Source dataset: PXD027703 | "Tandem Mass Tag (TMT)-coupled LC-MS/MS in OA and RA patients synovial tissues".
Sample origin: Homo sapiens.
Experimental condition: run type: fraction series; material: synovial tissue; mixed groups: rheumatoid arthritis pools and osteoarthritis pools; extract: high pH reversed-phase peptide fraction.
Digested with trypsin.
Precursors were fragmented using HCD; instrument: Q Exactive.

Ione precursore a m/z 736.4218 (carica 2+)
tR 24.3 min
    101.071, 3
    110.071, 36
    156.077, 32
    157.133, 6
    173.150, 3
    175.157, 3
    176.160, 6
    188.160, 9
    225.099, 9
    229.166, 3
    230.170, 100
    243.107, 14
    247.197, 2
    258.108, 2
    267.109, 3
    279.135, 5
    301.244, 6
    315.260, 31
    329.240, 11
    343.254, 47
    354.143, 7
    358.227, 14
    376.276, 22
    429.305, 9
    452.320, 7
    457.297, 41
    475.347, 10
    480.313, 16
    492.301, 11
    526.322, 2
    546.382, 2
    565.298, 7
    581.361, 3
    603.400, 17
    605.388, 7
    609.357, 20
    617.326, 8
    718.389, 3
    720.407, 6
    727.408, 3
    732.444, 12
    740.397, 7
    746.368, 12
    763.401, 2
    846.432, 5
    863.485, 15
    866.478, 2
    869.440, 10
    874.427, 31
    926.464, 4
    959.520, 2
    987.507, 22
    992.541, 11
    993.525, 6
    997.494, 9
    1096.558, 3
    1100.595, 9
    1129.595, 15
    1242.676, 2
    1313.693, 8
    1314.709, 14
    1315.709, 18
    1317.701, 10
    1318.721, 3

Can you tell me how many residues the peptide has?
Residues: 9.

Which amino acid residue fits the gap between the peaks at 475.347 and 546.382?
They sit 71.035 apart, and that matches alanine (A) (residue mass 71.037).

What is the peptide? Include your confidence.
[TMT6plex]-LHEMEGAVK[TMT6plex]
Reliability: 0.99

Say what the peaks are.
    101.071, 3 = none
    110.071, 36 = immonium H
    156.077, 32 = none
    157.133, 6 = none
    173.150, 3 = none
    175.157, 3 = none
    176.160, 6 = none
    188.160, 9 = none
    225.099, 9 = none
    229.166, 3 = none
    230.170, 100 = tag ion
    243.107, 14 = none
    247.197, 2 = none
    258.108, 2 = internal EGA
    267.109, 3 = none
    279.135, 5 = none
    301.244, 6 = none
    315.260, 31 = a1
    329.240, 11 = none
    343.254, 47 = b1
    354.143, 7 = none
    358.227, 14 = none
    376.276, 22 = y1
    429.305, 9 = none
    452.320, 7 = a2
    457.297, 41 = none
    475.347, 10 = y2
    480.313, 16 = b2
    492.301, 11 = none
    526.322, 2 = none
    546.382, 2 = y3
    565.298, 7 = y8(2+)
    581.361, 3 = a3
    603.400, 17 = y4
    605.388, 7 = none
    609.357, 20 = b3
    617.326, 8 = none
    718.389, 3 = none
    720.407, 6 = none
    727.408, 3 = parent-H2O(2+)
    732.444, 12 = y5
    740.397, 7 = b4
    746.368, 12 = none
    763.401, 2 = none
    846.432, 5 = none
    863.485, 15 = y6
    866.478, 2 = none
    869.440, 10 = b5
    874.427, 31 = none
    926.464, 4 = b6
    959.520, 2 = none
    987.507, 22 = none
    992.541, 11 = y7
    993.525, 6 = none
    997.494, 9 = b7
    1096.558, 3 = b8
    1100.595, 9 = none
    1129.595, 15 = y8
    1242.676, 2 = none
    1313.693, 8 = none
    1314.709, 14 = none
    1315.709, 18 = none
    1317.701, 10 = none
    1318.721, 3 = none

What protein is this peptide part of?
Myosin-11 (MYH11, P35749), residues 1801 to 1809.

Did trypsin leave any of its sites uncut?
Zero missed sites.

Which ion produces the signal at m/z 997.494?
Peak m/z 997.494 -> b7: the first 7 residues (LHEMEGA), charge 1+.